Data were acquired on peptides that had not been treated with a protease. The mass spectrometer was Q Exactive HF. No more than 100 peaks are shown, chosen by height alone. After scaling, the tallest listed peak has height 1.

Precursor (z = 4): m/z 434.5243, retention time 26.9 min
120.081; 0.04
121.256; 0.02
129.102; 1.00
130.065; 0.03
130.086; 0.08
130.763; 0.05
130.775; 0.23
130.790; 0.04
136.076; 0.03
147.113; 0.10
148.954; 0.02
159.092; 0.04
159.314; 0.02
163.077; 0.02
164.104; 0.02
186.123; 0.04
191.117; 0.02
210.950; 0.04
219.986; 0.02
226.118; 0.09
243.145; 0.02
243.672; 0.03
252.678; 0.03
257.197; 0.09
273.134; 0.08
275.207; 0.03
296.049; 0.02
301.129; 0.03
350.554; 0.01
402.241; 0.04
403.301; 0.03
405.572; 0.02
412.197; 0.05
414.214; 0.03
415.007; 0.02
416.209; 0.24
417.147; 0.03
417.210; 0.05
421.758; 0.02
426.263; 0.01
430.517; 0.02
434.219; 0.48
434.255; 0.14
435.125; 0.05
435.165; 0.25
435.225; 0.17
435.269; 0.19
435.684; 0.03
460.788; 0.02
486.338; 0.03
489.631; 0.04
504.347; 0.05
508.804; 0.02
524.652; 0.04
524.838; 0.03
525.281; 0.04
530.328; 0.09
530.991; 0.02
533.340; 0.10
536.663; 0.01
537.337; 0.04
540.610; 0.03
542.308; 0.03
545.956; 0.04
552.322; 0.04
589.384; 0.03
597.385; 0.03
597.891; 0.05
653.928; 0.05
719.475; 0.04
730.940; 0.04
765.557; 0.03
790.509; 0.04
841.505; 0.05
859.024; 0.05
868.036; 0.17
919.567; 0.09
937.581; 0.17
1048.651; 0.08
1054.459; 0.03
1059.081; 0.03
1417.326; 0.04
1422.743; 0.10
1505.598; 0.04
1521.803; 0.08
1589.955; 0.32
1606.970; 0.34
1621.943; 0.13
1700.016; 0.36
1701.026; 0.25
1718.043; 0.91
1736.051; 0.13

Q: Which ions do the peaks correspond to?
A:
- immonium F, 120.081
- y1-H2O, 129.102
- y1-NH3, 130.086
- y1, 147.113
- immonium W, 159.092
- b2-NH3, 226.118
- b2, 243.145
- y4-H2O(2+), 243.672
- y4(2+), 252.678
- y2-H2O, 257.197
- y2, 275.207
- y3, 403.301
- b3-NH3, 412.197
- int(NWL), 414.214
- y8-NH3(2+), 460.788
- y4-H2O, 486.338
- y4, 504.347
- b8(2+), 508.804
- b4-NH3, 525.281
- b13(3+), 530.328
- y9(2+), 533.340
- b4, 542.308
- b9(2+), 552.322
- y10(2+), 597.385
- y11(2+), 653.928
- y6, 719.475
- b12(2+), 730.940
- y7, 790.509
- p(2+), 868.036
- y8-H2O, 919.567
- y8, 937.581
- y9-NH3, 1048.651
- y13-NH3, 1589.955
- y13, 1606.970

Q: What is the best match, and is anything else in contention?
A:
  KNWLKKFASKTKKK | confident, 99%

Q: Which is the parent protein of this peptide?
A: Putative ribosome-binding factor A, mitochondrial (RBFA, Q8N0V3), residues 42 to 55.

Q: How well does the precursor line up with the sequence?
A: The expected m/z is 434.5240, making the error +0.7 ppm.

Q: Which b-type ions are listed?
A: b2, b4, b8, b9, b12 and b13.

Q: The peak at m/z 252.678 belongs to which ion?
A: The peak at m/z 252.678 comes from y4(2+), that is, the last 4 residues (TKKK), charge 2+.